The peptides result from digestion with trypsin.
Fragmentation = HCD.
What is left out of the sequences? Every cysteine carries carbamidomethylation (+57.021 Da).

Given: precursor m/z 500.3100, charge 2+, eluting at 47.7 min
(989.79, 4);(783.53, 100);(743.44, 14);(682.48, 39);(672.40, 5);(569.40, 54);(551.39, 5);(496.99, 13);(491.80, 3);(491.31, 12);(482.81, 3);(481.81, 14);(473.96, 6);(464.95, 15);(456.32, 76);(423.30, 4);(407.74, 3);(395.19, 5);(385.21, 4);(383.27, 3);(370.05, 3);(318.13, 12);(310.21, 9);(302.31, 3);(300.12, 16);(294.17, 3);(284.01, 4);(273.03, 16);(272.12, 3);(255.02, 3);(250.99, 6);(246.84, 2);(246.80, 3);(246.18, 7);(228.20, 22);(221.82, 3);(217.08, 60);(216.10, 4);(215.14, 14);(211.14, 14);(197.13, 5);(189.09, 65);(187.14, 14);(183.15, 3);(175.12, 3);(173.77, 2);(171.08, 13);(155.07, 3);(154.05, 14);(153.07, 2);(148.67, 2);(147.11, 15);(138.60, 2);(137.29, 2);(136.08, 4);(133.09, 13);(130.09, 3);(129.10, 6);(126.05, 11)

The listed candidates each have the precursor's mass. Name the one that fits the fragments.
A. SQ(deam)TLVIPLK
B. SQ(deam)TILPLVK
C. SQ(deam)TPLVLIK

Select B (SQ(deam)TILPLVK). Matching b and y ions: 6 for A, 8 for B and 5 for C.

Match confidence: probable
Ions assigned:
147.11 → y1
246.18 → y2
456.32 → y4
569.40 → y5
682.48 → y6
783.53 → y7
217.08 → b2
318.13 → b3
129.10 → y1-H2O
130.09 → y1-NH3
383.27 → y7-H2O++
300.12 → b3-H2O
189.09 → a2
183.15 → LP-CO internal
187.14 → TI-CO internal
197.13 → TI-H2O internal
211.14 → LP internal
215.14 → TI internal
310.21 → PLV internal
423.30 → LPLV internal